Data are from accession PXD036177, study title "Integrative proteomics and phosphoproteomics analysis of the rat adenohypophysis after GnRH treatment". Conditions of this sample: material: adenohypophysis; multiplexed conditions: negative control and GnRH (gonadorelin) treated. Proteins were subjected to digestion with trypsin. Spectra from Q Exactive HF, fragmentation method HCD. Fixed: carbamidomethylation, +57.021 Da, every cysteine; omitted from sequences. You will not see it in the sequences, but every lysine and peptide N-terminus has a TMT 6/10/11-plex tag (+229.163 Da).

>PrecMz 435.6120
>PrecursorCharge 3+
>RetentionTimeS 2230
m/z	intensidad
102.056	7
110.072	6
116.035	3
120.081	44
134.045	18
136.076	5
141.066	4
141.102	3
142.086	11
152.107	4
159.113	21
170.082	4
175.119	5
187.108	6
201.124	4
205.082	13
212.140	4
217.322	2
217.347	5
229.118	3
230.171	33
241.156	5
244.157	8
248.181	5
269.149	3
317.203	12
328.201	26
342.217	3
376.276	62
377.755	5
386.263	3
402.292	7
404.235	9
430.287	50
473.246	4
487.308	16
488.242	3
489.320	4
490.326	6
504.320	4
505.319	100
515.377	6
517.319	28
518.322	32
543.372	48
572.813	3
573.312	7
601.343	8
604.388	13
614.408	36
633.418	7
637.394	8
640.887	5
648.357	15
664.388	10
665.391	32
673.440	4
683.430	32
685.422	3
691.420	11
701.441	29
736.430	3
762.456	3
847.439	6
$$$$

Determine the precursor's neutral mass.
1303.814 Da. Working: subtract the proton mass 1.00728 from the m/z, then multiply by 3.

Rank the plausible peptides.
SLIASVEK
Posterior probability: 0.99
Close rivals: n/a

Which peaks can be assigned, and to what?
102.056 (imm. E), 159.113 (SV-CO internal), 187.108 (SV internal), 201.124 (VE-CO internal), 229.118 (VE internal), 230.171 (whole tag), 244.157 (y2-H2O++), 317.203 (b1), 376.276 (y1), 402.292 (a2), 430.287 (b2), 487.308 (y2-H2O), 505.319 (y2), 515.377 (a3), 543.372 (b3), 604.388 (y3), 614.408 (b4), 683.430 (b5-H2O), 691.420 (y4), 701.441 (b5), 762.456 (y5)